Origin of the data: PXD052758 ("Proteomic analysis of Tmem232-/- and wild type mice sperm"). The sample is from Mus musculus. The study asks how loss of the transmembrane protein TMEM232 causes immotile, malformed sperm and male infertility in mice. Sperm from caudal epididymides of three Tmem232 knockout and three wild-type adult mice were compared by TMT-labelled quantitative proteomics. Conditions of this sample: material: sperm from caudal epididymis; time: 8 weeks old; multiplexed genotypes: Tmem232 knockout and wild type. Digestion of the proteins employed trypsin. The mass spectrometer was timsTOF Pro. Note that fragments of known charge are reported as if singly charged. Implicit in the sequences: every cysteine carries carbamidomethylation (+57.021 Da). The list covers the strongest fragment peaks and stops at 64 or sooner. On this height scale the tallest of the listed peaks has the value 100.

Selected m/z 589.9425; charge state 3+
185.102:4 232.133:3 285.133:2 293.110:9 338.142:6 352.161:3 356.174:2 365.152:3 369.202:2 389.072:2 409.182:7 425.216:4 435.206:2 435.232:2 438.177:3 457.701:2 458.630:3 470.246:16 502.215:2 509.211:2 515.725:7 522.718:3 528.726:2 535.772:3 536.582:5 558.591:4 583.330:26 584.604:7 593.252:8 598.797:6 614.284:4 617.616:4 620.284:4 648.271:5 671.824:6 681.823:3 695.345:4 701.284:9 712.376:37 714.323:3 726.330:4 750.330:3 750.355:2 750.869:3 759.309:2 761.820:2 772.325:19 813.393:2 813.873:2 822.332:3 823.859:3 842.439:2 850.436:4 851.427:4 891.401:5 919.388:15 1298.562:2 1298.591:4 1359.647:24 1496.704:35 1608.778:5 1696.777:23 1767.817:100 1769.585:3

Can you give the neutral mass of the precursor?
That works out to 1766.806 Da: (m/z − 1.00728) × 3.

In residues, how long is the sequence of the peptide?
Number of residues: 15.

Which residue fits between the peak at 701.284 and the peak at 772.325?
The distance between the peaks is 71.041, which fits the residue mass of alanine (A), 71.037.

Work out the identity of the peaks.
y3 = 369.202, y3++ = 185.102, y4 = 470.246, y5 = 583.330, y6 = 712.376, y7++ = 425.216, y10++ = 598.797, y11 = 1359.647, y12 = 1496.704, y14 = 1696.777, b4 = 409.182, b6 = 701.284, b7 = 772.325, b8 = 919.388, b9++ = 528.726, b10++ = 593.252, b11 = 1298.591, y6-NH3 = 695.345, y11-NH3++ = 671.824, a8 = 891.401, precursor = 1767.817, internal-FH = 285.133, internal-AFH = 356.174

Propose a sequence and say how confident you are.
AAEHYEAFHELTHGR - 99%

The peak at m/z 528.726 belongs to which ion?
Peak m/z 528.726 -> b9++: the first 9 residues (AAEHYEAFH), charge 2+.

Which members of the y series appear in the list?
y3, y4, y5, y6, y7, y10, y11, y12 and y14.

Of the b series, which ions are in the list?
b4, b6, b7, b8, b9, b10 and b11.